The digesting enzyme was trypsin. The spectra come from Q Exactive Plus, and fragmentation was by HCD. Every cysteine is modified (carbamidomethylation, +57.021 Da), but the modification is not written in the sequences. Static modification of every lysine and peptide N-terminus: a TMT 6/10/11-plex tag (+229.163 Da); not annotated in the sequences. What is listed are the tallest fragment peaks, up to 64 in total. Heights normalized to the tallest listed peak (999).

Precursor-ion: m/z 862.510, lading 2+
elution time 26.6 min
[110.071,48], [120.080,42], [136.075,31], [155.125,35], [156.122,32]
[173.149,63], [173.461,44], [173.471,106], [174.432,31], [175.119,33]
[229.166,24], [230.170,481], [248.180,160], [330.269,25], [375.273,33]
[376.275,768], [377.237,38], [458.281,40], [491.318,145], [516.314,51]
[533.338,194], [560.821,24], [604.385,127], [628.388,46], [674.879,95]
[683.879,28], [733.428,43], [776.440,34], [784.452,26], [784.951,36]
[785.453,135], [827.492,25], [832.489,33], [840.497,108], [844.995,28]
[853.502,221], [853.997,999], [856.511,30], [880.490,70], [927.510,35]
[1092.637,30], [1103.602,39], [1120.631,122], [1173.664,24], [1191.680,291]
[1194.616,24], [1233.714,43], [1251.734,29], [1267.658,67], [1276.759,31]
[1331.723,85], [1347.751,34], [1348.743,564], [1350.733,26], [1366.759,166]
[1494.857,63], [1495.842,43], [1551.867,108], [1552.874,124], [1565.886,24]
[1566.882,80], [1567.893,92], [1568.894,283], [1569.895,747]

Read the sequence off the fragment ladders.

Since the precursor at m/z 862.510 has charge 2+, its neutral mass is 1723.005 Da.

y series read C-terminus first; origin at water plus a proton (19.018):
y1 376.275: +357.257 = K(+229.16)
y3 604.385: +228.110 = a mass that would fit D + L/I, or E + V, or M + P
y4 733.428: +129.043 = E
y5 880.490: +147.062 = F
y? 1191.680: +311.190 = a gap of unknown composition
MH+ minus the last y ion: 532.33 = a mass that would fit F + R, after taking off the terminal +229.16

We read the b series from the N-terminus, starting from a proton (1.007):
b1 377.237: +376.230 = F with the terminal +229.16
b2 533.338: +156.101 = R
b? 1120.631: +587.293 = a gap of unknown composition
b? 1233.714: +113.083 = L/I
b? 1348.743: +115.029 = D
What is left from the last b ion to MH+ less water: 357.26 = K(+229.16)

Partial sequence: FR[311.190 Da]FELDK. Read L as L or I.

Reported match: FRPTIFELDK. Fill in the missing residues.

311.190: PTI, 311.185 by calculation
The whole peptide comes to 1723.007 Da, against 1723.005 measured.

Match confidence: almost certain
Fragment matches: 120.08 (F immonium) | 230.17 (cleaved tag) | 376.28 (y1) | 377.24 (b1) | 516.31 (b2-NH3) | 533.34 (b2) | 560.82 (b7++) | 604.39 (y3) | 674.88 (b9++) | 733.43 (y4) | 827.49 (b5-NH3) | 853.50 (precursor-H2O++) | 854.00 (precursor-NH3++) | 880.49 (y5) | 1092.64 (a7) | 1103.60 (b7-NH3) | 1120.63 (b7) | 1173.66 (y8-H2O) | 1191.68 (y8) | 1233.71 (b8) | 1331.72 (b9-NH3) | 1348.74 (b9)